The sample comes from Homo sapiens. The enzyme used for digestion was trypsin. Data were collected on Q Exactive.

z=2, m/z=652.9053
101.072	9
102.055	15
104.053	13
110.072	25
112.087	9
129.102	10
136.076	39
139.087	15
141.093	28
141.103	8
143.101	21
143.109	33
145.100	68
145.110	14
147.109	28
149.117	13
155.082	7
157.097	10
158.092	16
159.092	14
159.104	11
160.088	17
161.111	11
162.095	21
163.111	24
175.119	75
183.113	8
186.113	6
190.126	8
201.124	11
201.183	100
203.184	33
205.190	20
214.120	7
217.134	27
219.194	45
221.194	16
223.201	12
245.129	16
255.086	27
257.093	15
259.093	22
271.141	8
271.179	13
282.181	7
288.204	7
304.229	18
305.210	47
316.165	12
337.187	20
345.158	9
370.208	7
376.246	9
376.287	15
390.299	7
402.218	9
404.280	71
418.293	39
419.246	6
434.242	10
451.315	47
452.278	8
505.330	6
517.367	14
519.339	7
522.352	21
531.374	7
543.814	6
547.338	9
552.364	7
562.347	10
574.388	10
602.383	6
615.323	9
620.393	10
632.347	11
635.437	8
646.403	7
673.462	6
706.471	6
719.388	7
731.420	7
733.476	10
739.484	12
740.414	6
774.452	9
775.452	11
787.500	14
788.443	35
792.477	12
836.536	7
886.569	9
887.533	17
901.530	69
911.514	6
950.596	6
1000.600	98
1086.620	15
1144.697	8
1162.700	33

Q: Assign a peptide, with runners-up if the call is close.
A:
#1 (itraq8)-VLGVNVMLR | 99%

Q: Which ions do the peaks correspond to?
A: Imm-M 104.053 | Imm-R-NH3 112.087 | y1-NH3+ 158.092 | y1+ 175.119 | int GVN 271.141 | y2-NH3+ 271.179 | y2+ 288.204 | int NVM 345.158 | int GVNV 370.208 | a1+ 376.287 | y3-NH3+ 402.218 | b1+ 404.280 | y3+ 419.246 | b2+ 517.367 | b3+ 574.388 | y5-NH3+ 615.323 | b4+ 673.462 | y6+ 731.420 | b5+ 787.500 | y7+ 788.443 | b6+ 886.569 | y8+ 901.530

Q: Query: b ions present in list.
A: b1, b2, b3, b4, b5 and b6.

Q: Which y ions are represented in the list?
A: y1, y2, y3, y6, y7 and y8.

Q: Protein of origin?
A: Cellular retinoic acid-binding protein 2 (CRABP2, P29373), residues 22 to 30.